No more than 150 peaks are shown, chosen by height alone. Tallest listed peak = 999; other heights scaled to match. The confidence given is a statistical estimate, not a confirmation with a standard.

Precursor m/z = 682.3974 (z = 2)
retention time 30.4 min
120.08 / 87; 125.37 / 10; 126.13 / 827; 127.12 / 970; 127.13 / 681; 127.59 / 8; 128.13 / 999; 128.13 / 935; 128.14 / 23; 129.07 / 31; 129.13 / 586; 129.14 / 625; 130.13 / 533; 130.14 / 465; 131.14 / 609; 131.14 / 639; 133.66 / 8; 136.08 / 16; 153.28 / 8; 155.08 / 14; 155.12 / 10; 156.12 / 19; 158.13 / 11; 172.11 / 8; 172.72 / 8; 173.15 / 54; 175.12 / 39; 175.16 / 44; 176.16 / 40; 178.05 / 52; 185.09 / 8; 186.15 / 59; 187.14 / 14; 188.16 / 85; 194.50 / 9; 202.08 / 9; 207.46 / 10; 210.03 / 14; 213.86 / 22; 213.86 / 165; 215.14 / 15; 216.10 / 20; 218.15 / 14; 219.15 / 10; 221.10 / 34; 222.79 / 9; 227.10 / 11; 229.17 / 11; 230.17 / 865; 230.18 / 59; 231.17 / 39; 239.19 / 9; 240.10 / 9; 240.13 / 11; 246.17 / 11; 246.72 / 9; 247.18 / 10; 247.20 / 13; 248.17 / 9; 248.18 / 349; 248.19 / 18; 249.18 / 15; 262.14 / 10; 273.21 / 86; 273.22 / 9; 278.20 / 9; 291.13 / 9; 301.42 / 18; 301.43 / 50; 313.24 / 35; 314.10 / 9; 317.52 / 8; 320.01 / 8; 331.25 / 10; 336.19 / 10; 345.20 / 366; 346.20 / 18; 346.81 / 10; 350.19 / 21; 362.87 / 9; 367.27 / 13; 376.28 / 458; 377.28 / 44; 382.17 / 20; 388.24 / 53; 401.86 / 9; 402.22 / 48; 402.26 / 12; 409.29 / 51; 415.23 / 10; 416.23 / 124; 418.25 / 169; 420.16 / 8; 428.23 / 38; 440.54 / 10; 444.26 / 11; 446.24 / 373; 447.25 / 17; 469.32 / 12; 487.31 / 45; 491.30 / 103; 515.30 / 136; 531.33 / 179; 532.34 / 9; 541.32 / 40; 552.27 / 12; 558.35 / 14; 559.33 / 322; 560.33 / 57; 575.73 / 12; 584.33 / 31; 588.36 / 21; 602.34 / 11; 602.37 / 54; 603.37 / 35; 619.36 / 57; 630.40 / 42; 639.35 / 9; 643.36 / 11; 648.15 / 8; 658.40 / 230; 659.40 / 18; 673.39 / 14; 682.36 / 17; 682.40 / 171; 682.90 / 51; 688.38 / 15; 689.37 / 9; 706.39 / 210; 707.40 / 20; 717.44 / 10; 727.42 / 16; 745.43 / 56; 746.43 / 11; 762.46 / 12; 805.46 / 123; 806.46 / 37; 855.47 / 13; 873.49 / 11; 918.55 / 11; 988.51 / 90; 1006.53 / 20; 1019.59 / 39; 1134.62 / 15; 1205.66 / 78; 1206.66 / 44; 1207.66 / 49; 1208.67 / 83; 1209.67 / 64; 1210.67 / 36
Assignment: (tmt)-DTIVSQDK(tmt) - 99%
Mods: a TMT 6/10/11-plex tag on the N-terminus and a TMT 6/10/11-plex tag on K8; Error: +3.1 ppm; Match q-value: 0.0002; Protein match: Centrosome-associated protein ALMS1 (Alms1, Q8K4E0); Position in protein: 1995-2002; Species: Mus musculus; Precursor neutral mass: 1362.780 Da
Fragment matches:
reporter ion 128.13
reporter ion 127.12
reporter ion 128.13
tag ion 230.17
reporter ion 126.13
reporter ion 127.13
reporter ion 131.14
reporter ion 129.14
reporter ion 131.14
reporter ion 129.13
reporter ion 130.13
reporter ion 130.14
y(1) 376.28
b(2) 446.24
b(1) 345.20
b(3) 559.33
b(4) 658.40
y(4) 706.39
a(3) 531.33
prec++ 682.40
a(2) 418.25
y(5) 805.46
y(2) 491.30
b(7) 988.51
y(3) 619.36
b(3) iso1 560.33
b(5) 745.43
prec++ iso1 682.90
y(1) iso1 377.28
a(4) 630.40
b(3)-H2O 541.32
tag ion iso1 231.17
y(7) 1019.59
b(2)-H2O 428.23
y(5) iso1 806.46
reporter ion 128.14
y(4) iso1 707.40
int(SQ) 216.10
b(4) iso1 659.40
b(1) iso1 346.20
b(2) iso1 447.25
b(5)-H2O 727.42
int(TI) 215.14
y(4)-H2O 688.38
prec-H2O++ 673.39
int(TI-CO) 187.14
b(6)-H2O 855.47
b(5) iso1 746.43
y(3)-NH3 602.34
b(6) 873.49
y(6) 918.55
a(5) 717.44
y(4)-NH3 689.37
a(3) iso1 532.34

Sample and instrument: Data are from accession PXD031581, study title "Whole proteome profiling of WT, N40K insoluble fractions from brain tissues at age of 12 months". Sample species: Mus musculus. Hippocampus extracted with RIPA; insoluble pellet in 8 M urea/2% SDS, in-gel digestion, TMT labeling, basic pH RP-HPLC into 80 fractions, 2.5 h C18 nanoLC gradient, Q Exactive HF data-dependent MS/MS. Conditions of this sample: run type: fraction series; material: hippocampus; time: 12 months of age; extract: RIPA-insoluble fraction (8 M urea, 2% SDS); tmt mix: wild type and N40K transgenic; fraction: 33. The digesting enzyme was trypsin. Which instrument and fragmentation? Q Exactive HF and HCD.